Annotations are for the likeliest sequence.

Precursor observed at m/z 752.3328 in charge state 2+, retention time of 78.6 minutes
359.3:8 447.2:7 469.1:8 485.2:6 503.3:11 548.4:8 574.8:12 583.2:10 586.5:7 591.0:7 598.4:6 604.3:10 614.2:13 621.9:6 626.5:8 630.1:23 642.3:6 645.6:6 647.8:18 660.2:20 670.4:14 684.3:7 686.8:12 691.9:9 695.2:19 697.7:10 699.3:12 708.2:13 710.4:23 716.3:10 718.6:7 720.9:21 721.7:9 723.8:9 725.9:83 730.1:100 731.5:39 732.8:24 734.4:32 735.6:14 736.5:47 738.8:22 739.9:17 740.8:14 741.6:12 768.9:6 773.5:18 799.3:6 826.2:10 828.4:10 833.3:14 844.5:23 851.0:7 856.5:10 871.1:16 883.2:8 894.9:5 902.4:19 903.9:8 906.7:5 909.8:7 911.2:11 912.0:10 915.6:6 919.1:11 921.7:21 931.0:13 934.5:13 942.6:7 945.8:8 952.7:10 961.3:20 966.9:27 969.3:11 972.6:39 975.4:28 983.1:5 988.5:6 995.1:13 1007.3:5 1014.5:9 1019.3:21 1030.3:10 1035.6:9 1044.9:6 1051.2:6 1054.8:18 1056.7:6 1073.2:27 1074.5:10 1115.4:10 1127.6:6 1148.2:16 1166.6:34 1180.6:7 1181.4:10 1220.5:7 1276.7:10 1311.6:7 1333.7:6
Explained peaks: 485.2 (y3), 731.5 (y5), 844.5 (y6), 972.6 (y7), 695.2 (y10++), 660.2 (b5), 773.5 (b6), 1019.3 (b8), 1166.6 (b9), 598.4 (y4-H2O), 1056.7 (y8-NH3), 642.3 (b5-H2O), 1311.6 (b10-H2O)
Best hit: DEWTQLDMFYR [firm, 99%]
Modifications: none
Chemical formula: C68H94N16O21S
Precursor error: +0.7 ppm
Explained intensity: 17%
Backbone bonds with an ion: 6 of 10
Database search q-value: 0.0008
Species: Homo sapiens
Order taken from the database: E2-T4, D7-M8, Y10-R11

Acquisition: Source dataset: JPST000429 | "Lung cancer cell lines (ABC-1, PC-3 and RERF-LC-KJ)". The sample was sourced from Homo sapiens. Conditions of this sample: strain: RERF-LC-KJ; material: cells; health: lung adenocarcinoma. Proteins were subjected to digestion with trypsin. Tandem mass spectra were obtained on LTQ Orbitrap by means of CID fragmentation. Low-resolution MS/MS; allow 0.5 m/z on fragment masses.